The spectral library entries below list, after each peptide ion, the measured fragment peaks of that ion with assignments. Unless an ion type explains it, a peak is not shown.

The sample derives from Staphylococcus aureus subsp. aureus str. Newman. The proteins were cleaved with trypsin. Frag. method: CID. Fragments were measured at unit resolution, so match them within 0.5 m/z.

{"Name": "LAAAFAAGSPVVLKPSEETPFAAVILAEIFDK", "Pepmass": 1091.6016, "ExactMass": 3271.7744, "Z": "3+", "ions": {"616.60": [7, "b7"], "651.39": [15, "y5"], "717.74": [12, "y13++"], "722.55": [14, "y6"], "742.52": [10, "b9-H2O"], "760.52": [8, "b9"], "835.52": [8, "y7"], "911.57": [7, "b19-H2O++"], "920.49": [9, "b19++"], "930.75": [8, "y8-H2O"], "948.76": [29, "y8"], "949.63": [9, "y8 13C"], "956.60": [7, "b11"], "1047.80": [16, "y9"], "1053.15": [46, "y19++"], "1055.80": [11, "b12"], "1118.76": [8, "y10"], "1163.22": [7, "b24++"], "1219.99": [9, "b25++"], "1257.43": [88, "y23++"], "1276.44": [14, "b26++"], "1300.97": [18, "y24++"], "1311.81": [15, "b27++"], "1320.54": [30, "y25-H2O++"], "1329.57": [100, "y25++"], "1365.23": [59, "y26++"], "1400.33": [25, "y27++"], "1433.85": [41, "y13"], "1434.96": [22, "y13 13C"], "1464.97": [6, "y28-H2O++"], "1473.84": [13, "y28++"], "1977.13": [8, "y18"]}}
Reliability: 99%

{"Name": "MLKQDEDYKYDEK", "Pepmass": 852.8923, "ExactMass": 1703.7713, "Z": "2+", "ions": {"276.14": [14, "y2"], "391.21": [9, "y3"], "501.33": [17, "b4"], "554.36": [22, "y4"], "616.36": [21, "b5"], "682.51": [19, "y5"], "731.01": [100, "y11++"], "745.36": [18, "b6"], "779.99": [32, "b12++"], "787.69": [28, "y12++"], "843.81": [49, "prec-H2O++"], "860.44": [16, "b7"], "960.51": [18, "y7"], "1023.65": [13, "b8"], "1071.61": [9, "y8-H2O"], "1089.56": [29, "y8"], "1151.67": [28, "b9"], "1186.57": [11, "y9-H2O"], "1204.67": [50, "y9"], "1205.60": [10, "y9 13C"], "1314.88": [26, "b10"], "1332.68": [29, "y10"], "1333.72": [11, "y10 13C"], "1429.79": [97, "b11"], "1430.83": [14, "b11 13C"], "1460.89": [20, "y11"], "1558.85": [17, "b12"]}}
Reliability: 99%

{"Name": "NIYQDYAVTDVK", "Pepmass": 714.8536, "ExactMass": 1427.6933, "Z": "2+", "ions": {"246.17": [4, "y2"], "361.24": [3, "y3"], "373.18": [4, "b3-H2O"], "391.22": [10, "b3"], "462.27": [17, "y4"], "519.25": [3, "b4"], "561.39": [8, "y5"], "601.35": [38, "y10++"], "632.40": [13, "y6"], "634.36": [4, "b5"], "657.96": [5, "y11++"], "795.49": [13, "y7"], "797.42": [5, "b6"], "851.49": [4, "b7-NH3"], "868.51": [5, "b7"], "910.54": [30, "y8"], "950.55": [6, "b8-NH3"], "951.65": [3, "b8-NH3 13C"], "967.54": [14, "b8"], "1021.57": [3, "y9-NH3"], "1038.59": [37, "y9"], "1068.58": [5, "b9"], "1201.68": [100, "y10"], "1282.76": [4, "b11"]}}
Reliability: 99%